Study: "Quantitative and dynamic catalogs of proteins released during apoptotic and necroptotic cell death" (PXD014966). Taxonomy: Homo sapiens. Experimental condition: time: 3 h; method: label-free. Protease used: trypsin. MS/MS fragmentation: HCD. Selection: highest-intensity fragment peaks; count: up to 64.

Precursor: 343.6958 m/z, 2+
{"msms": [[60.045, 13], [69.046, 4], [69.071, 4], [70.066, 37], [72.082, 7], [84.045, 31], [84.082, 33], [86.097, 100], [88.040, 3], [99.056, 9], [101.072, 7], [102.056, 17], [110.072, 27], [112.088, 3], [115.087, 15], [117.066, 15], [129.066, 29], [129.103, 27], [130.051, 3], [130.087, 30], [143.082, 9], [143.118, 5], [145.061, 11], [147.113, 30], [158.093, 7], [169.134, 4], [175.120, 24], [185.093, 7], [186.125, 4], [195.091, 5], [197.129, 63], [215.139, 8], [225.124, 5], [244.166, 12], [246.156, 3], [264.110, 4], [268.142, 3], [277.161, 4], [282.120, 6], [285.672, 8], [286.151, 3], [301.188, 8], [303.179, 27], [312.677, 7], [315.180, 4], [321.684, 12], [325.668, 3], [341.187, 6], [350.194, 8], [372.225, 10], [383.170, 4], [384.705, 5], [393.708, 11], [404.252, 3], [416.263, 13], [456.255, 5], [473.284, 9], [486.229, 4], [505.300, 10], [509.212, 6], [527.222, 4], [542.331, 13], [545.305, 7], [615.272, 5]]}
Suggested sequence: GSGLAGPK
Confidence in the match: 0.99
Lower-ranked matches: nothing close
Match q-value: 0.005 | Protein match: Actin-binding protein WASF2 (WASF2, Q9Y6W5) | Position in protein: 283-290 | Taxon: Homo sapiens | Neutral mass: 685.377 Da
Matched peaks:
ion	m/z
S immonium	60.05
P immonium	70.07
K-NH3 immonium	84.08
L/I immonium	86.10
a2	117.07
y1-H2O	129.10
y1-NH3	130.09
b2	145.06
y1	147.11
y2	244.17
y3	301.19
y4	372.23
y6	542.33